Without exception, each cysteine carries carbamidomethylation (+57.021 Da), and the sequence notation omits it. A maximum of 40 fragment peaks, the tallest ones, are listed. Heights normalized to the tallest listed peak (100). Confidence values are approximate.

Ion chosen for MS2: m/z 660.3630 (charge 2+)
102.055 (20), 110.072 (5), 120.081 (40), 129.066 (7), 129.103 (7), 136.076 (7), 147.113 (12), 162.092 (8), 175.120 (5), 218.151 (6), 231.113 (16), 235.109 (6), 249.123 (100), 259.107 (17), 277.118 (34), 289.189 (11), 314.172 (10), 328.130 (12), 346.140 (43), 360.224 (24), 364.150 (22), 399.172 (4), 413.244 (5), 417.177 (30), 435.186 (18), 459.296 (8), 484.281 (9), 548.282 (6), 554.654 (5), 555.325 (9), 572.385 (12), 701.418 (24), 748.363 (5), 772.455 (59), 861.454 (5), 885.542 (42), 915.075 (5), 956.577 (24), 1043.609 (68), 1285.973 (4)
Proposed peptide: (+42.01)-SFSALAELVAAAK (confidence 0.99)
Chemical formula: C60H98N14O19 | Theoretical neutral mass: 1318.7133 Da | Precursor mass error: -1.4 ppm | Bond coverage: 11 of 12 | Protein match: Conserved oligomeric Golgi complex subunit 2 (COG2, Q14746) | Residues: 718-730 | Organism: Homo sapiens | Residues the ladder does not order: S1-F2
Assignments:
102.055 20 a1
110.072 5 ?
120.081 40 imm. F
129.066 7 ?
129.103 7 y1-H2O
136.076 7 ?
147.113 12 y1
162.092 8 ?
175.120 5 ?
218.151 6 y2
231.113 16 ?
235.109 6 internal-FS
249.123 100 a2
259.107 17 b2-H2O
277.118 34 b2
289.189 11 y3
314.172 10 internal-LAE
328.130 12 ?
346.140 43 b3-H2O
360.224 24 y4
364.150 22 b3
399.172 4 ?
413.244 5 ?
417.177 30 b4-H2O
435.186 18 b4
459.296 8 y5
484.281 9 ?
548.282 6 b5
554.654 5 ?
555.325 9 ?
572.385 12 y6
701.418 24 y7
748.363 5 b7
772.455 59 y8
861.454 5 ?
885.542 42 y9
915.075 5 ?
956.577 24 y10
1043.609 68 y11
1285.973 4 ?

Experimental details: Sample organism: Homo sapiens. Digestion: trypsin. How were the ions fragmented? By HCD.